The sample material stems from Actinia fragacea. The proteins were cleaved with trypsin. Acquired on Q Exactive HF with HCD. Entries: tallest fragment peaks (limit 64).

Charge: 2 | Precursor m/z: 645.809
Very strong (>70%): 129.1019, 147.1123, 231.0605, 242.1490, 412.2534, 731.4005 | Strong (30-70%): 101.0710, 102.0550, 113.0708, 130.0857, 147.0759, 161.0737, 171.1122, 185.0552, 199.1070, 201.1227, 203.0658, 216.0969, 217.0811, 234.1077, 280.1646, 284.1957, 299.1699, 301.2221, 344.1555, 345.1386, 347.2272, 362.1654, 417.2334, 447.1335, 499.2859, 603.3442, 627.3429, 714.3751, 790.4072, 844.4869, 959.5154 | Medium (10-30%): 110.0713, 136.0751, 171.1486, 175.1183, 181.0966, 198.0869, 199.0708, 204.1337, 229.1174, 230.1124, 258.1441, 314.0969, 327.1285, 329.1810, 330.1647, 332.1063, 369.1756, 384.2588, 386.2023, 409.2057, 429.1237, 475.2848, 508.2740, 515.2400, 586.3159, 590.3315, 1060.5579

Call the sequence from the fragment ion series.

The precursor at m/z 645.809 with charge 2+ has a neutral mass of 1289.603 Da.

Here is the y series, read from the C-terminus and starting from water plus a proton (19.018):
y1 147.1123: +128.0945 = K
y3 347.2272: +200.1149 = possibly L/I + S, or T + V
y4 475.2848: +128.0576 = Q
y5 603.3442: +128.0594 = Q
y6 731.4005: +128.0563 = Q
y7 844.4869: +113.0864 = L/I
y8 959.5154: +115.0285 = D
y9 1060.5579: +101.0425 = T
What remains between the final y ion and the whole peptide (MH+)? 230.05 = tentatively D + D

b ladder, read from the N-terminal end, beginning with a proton (1.007):
b2 231.0605: +230.0532 = tentatively D + D
b3 332.1063: +101.0458 = T
b4 447.1335: +115.0272 = D

That gives {230.0532}TDLQQQ{200.1149}K; these steps do not settle the rest. Read L as L or I.

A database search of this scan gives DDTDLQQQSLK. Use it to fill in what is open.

230.0532: DD, 230.054 by calculation
200.1149: SL, 200.116 by calculation
Calculated mass 1289.610 Da; observed 1289.603 Da.

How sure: 0.99
Annotation:
147.11: y1
231.06: b2
129.10: y1-H2O
731.40: y6
101.07: immonium Q
344.16: QQS internal
844.49: y7
603.34: y5
959.52: y8
203.07: a2
714.38: y6-NH3
347.23: y3
447.13: b4
130.09: y1-NH3
586.32: y5-NH3
429.12: b4-H2O
330.16: TDL internal
332.11: b3
329.18: QSL internal
314.10: b3-H2O
475.28: y4
1060.56: y9